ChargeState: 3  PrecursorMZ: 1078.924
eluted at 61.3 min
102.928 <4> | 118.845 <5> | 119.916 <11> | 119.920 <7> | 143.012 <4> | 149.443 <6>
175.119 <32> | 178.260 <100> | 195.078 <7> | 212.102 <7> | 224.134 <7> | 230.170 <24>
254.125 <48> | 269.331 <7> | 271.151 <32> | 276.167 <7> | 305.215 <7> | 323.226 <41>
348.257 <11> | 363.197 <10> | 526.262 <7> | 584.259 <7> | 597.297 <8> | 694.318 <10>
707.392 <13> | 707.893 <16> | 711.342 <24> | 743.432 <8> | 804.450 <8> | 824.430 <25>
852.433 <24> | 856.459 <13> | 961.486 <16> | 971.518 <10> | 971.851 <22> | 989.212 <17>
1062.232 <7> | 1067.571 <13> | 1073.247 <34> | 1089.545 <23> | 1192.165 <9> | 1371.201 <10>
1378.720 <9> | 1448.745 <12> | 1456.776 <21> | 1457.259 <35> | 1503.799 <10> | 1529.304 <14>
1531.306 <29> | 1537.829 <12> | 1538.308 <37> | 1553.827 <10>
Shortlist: {"(tmtpro)-NRPGNALEK(tmtpro)EVESIGAHLNAYSTR": "highly likely"}
PTMs: a TMTpro tag on the N-terminus and a TMTpro tag on K9; Formula: C127[13C]14H230N38[15N]4O44; Calculated mass: 3233.7402 Da; Intensity explained: 23%; Bonds covered: 9 of 23; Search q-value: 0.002; Protein: Cytochrome b-c1 complex subunit 1, mitochondrial (Uqcrc1, Q9CZ13); Species: Mus musculus; Neutral mass: 3233.750 Da
Interpreted peaks:
m/z 175.119: y1
m/z 276.167: y2
m/z 305.215: intact tag
m/z 363.197: y3
m/z 526.262: y4
m/z 597.297: y5
m/z 694.318: y6-17
m/z 711.342: y6
m/z 824.430: y7
m/z 961.486: y8
m/z 1073.247: p-17^3
m/z 1089.545: y10

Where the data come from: The biological source of the sample is Mus musculus. Sample details: material: heart. Digestion protease: trypsin. Fragmentation was carried out by HCD, with Orbitrap Fusion Lumos as the instrument.